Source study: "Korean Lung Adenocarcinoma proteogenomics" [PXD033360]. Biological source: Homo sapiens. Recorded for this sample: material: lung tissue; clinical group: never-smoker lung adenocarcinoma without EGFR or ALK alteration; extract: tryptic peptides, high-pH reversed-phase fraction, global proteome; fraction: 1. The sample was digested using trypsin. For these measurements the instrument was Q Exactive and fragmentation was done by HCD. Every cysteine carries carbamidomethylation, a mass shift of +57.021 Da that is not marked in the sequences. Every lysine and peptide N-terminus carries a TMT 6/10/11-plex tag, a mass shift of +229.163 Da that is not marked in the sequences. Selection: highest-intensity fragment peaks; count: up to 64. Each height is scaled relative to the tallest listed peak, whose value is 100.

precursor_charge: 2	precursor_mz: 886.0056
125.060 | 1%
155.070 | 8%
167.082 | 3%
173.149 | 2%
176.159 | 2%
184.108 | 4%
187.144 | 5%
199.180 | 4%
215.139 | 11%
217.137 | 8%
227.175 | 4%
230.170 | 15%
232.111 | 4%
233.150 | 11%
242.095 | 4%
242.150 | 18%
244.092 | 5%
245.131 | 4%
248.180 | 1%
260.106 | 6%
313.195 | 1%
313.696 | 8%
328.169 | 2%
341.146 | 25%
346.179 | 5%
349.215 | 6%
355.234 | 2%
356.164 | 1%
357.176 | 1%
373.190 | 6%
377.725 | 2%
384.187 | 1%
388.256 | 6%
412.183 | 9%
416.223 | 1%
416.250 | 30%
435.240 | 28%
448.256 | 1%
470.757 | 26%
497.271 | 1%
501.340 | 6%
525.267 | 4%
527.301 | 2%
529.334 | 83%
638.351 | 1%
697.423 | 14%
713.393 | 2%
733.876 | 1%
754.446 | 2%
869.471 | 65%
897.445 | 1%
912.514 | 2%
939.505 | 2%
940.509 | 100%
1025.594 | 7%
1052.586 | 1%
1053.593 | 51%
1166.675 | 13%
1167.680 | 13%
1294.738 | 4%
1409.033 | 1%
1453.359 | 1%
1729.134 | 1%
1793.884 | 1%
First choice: WLPAGDALLQMITI (99%)
Mods: only the fixed ones; Elemental formula: C80[13C]4H136N17[15N]O21S; Mass error: +0.8 ppm; Protein: Elongation factor 2 (EEF2, P13639); Position in protein: 343-356; Neutral mass: 1769.997 Da; Termini: one end was not made by the enzyme; Residues the ladder does not order: P3-A4, M11-I12, T13-I14
Assignments:
* 940.509 = b(7)
* 529.334 = b(2)
* 869.471 = b(6)
* 1053.593 = b(8)
* 416.250 = b(1)
* 341.146 = int. PAGD
* 242.150 = int. LQ
* 230.170 = tag ion
* 697.423 = b(4)
* 1167.680 = b(9)+i
* 1166.675 = b(9)
* 233.150 = y(2)
* 215.139 = y(2)-H2O
* 412.183 = int. PAGDA
* 217.137 = int. MI-CO
* 1025.594 = a(8)
* 388.256 = a(1)
* 501.340 = a(2)
* 260.106 = int. QM
* 373.190 = int. LQM
* 244.092 = int. AGD
* 346.179 = int. MIT
* 1294.738 = b(10)
* 245.131 = int. MI
* 199.180 = int. LL-CO
* 525.267 = int. PAGDAL
* 227.175 = int. LL
* 232.111 = int. QM-CO
* 912.514 = a(7)
* 754.446 = b(5)
* 328.169 = int. MIT-H2O
* 355.234 = int. LLQ
* 357.176 = int. GDAL